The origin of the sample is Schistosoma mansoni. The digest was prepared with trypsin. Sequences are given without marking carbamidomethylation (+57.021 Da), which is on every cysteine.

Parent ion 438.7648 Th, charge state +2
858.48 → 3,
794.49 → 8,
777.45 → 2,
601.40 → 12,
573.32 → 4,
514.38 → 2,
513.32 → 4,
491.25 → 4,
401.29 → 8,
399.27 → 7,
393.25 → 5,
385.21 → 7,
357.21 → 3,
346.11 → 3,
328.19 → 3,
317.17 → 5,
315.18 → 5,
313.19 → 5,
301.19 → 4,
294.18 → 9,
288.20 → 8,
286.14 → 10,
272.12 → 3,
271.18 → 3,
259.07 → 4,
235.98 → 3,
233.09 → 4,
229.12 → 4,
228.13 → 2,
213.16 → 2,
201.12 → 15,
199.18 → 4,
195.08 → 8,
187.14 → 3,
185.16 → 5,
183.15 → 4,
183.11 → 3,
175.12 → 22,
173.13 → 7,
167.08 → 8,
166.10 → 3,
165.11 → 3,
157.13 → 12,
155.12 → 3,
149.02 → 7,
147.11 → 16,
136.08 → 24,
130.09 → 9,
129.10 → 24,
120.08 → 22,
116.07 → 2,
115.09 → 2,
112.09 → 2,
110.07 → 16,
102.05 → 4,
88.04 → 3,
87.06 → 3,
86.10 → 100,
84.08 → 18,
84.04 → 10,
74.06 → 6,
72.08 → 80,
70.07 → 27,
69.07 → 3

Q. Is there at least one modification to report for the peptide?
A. No.

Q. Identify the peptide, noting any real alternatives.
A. VGDIVVFK
Assignment confidence: almost certain

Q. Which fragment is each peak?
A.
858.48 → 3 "none",
794.49 → 8 "none",
777.45 → 2 "y7",
601.40 → 12 "none",
573.32 → 4 "none",
514.38 → 2 "none",
513.32 → 4 "none",
491.25 → 4 "none",
401.29 → 8 "none",
399.27 → 7 "none",
393.25 → 5 "y3",
385.21 → 7 "b4",
357.21 → 3 "a4",
346.11 → 3 "none",
328.19 → 3 "internal-DIV",
317.17 → 5 "none",
315.18 → 5 "none",
313.19 → 5 "none",
301.19 → 4 "none",
294.18 → 9 "y2",
288.20 → 8 "none",
286.14 → 10 "internal-GDI",
272.12 → 3 "b3",
271.18 → 3 "none",
259.07 → 4 "none",
235.98 → 3 "none",
233.09 → 4 "none",
229.12 → 4 "internal-DI",
228.13 → 2 "none",
213.16 → 2 "internal-IV",
201.12 → 15 "internal-DI-CO",
199.18 → 4 "none",
195.08 → 8 "none",
187.14 → 3 "none",
185.16 → 5 "internal-IV-CO",
183.15 → 4 "none",
183.11 → 3 "none",
175.12 → 22 "none",
173.13 → 7 "none",
167.08 → 8 "none",
166.10 → 3 "none",
165.11 → 3 "none",
157.13 → 12 "none",
155.12 → 3 "none",
149.02 → 7 "none",
147.11 → 16 "y1",
136.08 → 24 "none",
130.09 → 9 "y1-NH3",
129.10 → 24 "a2",
120.08 → 22 "F immonium",
116.07 → 2 "none",
115.09 → 2 "none",
112.09 → 2 "none",
110.07 → 16 "none",
102.05 → 4 "none",
88.04 → 3 "D immonium",
87.06 → 3 "none",
86.10 → 100 "L/I immonium",
84.08 → 18 "K-NH3 immonium",
84.04 → 10 "none",
74.06 → 6 "none",
72.08 → 80 "V immonium",
70.07 → 27 "none",
69.07 → 3 "none"

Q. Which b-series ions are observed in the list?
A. b3 and b4.

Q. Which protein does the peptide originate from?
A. Signal peptidase complex catalytic subunit SEC11 (G4VN62), residues 81 to 88.